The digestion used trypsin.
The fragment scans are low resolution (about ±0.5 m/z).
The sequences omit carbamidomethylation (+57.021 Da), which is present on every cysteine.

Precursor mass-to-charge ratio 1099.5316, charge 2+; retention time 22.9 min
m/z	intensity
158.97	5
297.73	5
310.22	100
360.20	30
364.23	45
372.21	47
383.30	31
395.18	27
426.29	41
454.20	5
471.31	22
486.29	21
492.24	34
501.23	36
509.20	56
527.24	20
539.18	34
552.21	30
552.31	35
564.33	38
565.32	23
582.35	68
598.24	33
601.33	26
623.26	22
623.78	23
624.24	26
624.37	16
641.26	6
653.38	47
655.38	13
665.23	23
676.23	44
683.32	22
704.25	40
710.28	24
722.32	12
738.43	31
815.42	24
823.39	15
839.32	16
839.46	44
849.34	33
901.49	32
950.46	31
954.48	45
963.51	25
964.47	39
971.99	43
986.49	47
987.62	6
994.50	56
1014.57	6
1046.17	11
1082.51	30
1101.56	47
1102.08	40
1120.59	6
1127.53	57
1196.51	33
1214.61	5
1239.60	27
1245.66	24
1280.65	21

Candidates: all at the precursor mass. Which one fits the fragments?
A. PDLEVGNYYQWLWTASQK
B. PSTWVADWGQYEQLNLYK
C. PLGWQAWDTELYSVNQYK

C fits best. Matching b and y ions: 2 for A, 1 for B and 12 for C.

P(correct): 99%
Assignments: 158.97 immonium W, 310.22 y2, 426.29 a4, 454.20 b4, 552.31 y4, 564.33 b5-H2O, 582.35 b5, 653.38 b6, 738.43 y6, 839.46 b7, 901.49 y7, 954.48 b8, 994.50 y16 2+, 1014.57 y8, 1280.65 b11-NH3